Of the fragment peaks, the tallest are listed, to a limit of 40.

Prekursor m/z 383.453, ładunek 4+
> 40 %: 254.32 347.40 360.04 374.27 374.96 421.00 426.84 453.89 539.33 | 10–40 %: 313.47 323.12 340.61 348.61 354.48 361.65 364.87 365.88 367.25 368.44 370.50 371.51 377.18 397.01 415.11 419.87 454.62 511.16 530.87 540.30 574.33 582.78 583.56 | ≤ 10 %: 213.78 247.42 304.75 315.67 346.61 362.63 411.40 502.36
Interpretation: RPISGNNVSHAHNK (99%)
Modified residues: none
Calculated monoisotopic mass: 1529.7811 Da
Intensity explained: 52%
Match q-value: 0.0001
Neutral mass: 1529.783 Da
Fragment annotation: y6++ 347.40, y7++ 397.01, y8++ 453.89, y10++ 539.33, y10+++ 360.04, y11++ 582.78, y12+++ 426.84, b2+ 254.32, b3+ 367.25, b6++ 313.47, b7++ 370.50, b8++ 419.87, b5+ or y9++ 511.16

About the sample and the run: Species listed for the study: Bathymodiolus thermophilus and Bathymodiolus azoricus. Cleavage enzyme: trypsin. Fragment masses are of low resolution, good to about 0.5 m/z.